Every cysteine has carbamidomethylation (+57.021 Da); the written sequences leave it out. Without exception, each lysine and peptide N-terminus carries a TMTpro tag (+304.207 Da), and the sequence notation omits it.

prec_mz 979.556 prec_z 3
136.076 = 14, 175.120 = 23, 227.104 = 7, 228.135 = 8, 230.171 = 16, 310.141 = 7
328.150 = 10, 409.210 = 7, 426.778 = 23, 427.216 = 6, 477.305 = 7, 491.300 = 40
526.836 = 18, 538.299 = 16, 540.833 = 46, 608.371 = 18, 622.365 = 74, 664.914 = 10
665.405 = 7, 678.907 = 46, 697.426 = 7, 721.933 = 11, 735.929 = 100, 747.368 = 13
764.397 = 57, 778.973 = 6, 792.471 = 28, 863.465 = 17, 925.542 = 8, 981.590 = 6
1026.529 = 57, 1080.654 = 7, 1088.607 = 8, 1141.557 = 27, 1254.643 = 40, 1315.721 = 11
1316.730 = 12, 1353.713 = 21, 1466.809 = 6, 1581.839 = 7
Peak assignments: 175.120: y1 +R, 538.299: y4 +TVY, 764.397: y6 +PE, 863.465: y7 +V, 1026.529: y8 +Y, 1141.557: y9 +D, 1254.643: y10 +L, 1353.713: y11 +V, 426.778: b2^2+ +KD, 981.590: b3 +E, 491.300: b3^2+, 1080.654: b4 +V, 540.833: b4^2+, 622.365: b5^2+ +Y, 678.907: b6^2+ +L, 735.929: b7^2+ +N, 792.471: b8^2+ +L, 747.368: y6-NH3, 227.104: internal PE, 228.135: internal LN, 310.141: internal PET-H2O, 328.150: internal PET, 136.076: immonium Y
Shortlist:
* KDEVYLNLVLDYVPETVYR | 99%
Modified residues: only the fixed ones | Elemental formula: C124[13C]14H216N26[15N]4O39 | Monoisotopic mass: 2935.6192 Da | Bond coverage: 14 of 18 | Protein match: Glycogen synthase kinase-3 beta (Gsk3b, Q9WV60) | Neutral mass: 2935.646 Da

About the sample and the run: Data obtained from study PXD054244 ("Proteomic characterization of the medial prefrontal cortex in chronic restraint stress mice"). The sample originates from Mus musculus. Conditions of this sample: material: medial prefrontal cortex. The protease here was trypsin. These spectra were measured on Orbitrap Fusion Lumos.